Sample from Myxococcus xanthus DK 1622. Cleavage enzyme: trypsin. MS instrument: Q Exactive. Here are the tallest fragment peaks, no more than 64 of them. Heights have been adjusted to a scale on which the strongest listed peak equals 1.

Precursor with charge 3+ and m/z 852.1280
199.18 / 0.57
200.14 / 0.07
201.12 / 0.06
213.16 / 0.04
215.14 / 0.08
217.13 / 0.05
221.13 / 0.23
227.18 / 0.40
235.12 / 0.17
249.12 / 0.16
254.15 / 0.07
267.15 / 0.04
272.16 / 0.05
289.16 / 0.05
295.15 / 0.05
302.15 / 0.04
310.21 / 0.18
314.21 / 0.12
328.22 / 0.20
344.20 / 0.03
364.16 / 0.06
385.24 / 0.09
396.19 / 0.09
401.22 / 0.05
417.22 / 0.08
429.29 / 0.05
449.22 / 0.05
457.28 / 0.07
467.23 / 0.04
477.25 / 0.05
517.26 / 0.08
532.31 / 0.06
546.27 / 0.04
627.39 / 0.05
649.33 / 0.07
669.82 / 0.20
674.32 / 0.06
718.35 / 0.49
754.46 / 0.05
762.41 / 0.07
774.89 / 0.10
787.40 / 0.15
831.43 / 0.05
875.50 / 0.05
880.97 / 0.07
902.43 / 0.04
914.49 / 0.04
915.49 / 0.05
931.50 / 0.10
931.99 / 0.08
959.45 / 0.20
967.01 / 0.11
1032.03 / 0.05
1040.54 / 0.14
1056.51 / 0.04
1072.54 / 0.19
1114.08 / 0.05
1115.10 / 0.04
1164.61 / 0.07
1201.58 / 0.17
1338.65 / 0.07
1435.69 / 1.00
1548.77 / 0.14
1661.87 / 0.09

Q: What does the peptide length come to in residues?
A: A total of 23 residues.

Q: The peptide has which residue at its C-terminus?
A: R = arginine.

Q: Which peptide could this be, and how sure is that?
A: LLTFFATVLLPHELGDLQEQGGR
Reliability: very strong

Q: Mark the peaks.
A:
289.16,y3 +GGR
417.22,y4 +Q
546.27,y5 +E
674.32,y6 +Q
787.40,y7 +L
902.43,y8 +D
959.45,y9 +G
1072.54,y10 +L
1201.58,y11 +E
1338.65,y12 +H
669.82,y12²⁺
1435.69,y13 +P
718.35,y13²⁺
1548.77,y14 +L
774.89,y14²⁺
1661.87,y15 +L
831.43,y15²⁺
880.97,y16²⁺ +V
931.50,y17²⁺ +T
967.01,y18²⁺ +A
1040.54,y19²⁺ +F
1114.08,y20²⁺ +F
1164.61,y21²⁺ +T
227.18,b2 +LL
328.22,b3 +T
1032.03,y19-NH3²⁺
310.21,b3-H2O
457.28,b4-H2O
875.50,b8-H2O
199.18,a2
201.12,internal TV
213.16,internal VL
215.14,internal LT
221.13,internal TF-CO
235.12,internal PH
249.12,internal TF
254.15,internal ATV-H2O
267.15,internal FF-CO
272.16,internal ATV
295.15,internal FF
314.21,internal TVL
364.16,internal PHE
385.24,internal ATVL
396.19,internal TFF
467.23,internal TFFA
477.25,internal LPHE

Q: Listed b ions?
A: b2 and b3.

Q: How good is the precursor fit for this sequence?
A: Since the calculated m/z is 852.1270, the error works out to +1.2 ppm.

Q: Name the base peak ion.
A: At m/z 1435.69: y13, corresponding to the last 13 residues (PHELGDLQEQGGR), charge 1+.